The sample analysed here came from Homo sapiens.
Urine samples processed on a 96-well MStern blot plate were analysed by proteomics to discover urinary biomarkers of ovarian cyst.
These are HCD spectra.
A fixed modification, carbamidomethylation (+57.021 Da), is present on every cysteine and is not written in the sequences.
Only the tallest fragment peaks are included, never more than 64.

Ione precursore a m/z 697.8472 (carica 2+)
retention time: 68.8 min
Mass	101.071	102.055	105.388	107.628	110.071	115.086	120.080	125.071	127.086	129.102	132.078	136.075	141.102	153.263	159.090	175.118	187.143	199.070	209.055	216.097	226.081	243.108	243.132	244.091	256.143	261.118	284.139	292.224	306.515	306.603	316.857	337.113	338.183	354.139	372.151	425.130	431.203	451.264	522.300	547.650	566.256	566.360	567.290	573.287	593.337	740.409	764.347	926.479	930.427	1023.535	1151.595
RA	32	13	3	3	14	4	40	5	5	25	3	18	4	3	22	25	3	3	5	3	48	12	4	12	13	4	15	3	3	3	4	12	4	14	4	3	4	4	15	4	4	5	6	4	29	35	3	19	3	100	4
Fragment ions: 101.071 (immonium Q); 102.055 (a1); 120.080 (immonium F); 136.075 (immonium Y); 159.090 (immonium W); 175.118 (y1); 216.097 (a2); 226.081 (b2-H2O); 243.108 (int NQ); 244.091 (b2); 256.143 (int PW-CO); 284.139 (int PW); 338.183 (y2); 354.139 (b3-H2O); 372.151 (b3); 431.203 (int PWF); 451.264 (y3); 522.300 (y4); 593.337 (y5); 740.409 (y6); 926.479 (y7); 1023.535 (y8); 1151.595 (y9)
Leading candidate: ENQPWFAAIYR (very strong, 99%)
Chemical formula: C66H91N17O17
Precursor mass error: +1.4 ppm
Share of listed intensity explained: 77%
Cleavages seen: 9 of 10
From protein: Urokinase-type plasminogen activator (PLAU, P00749)
Protein's organism: Homo sapiens
Observed mass: 1393.680 Da
Order taken from the database: E1-N2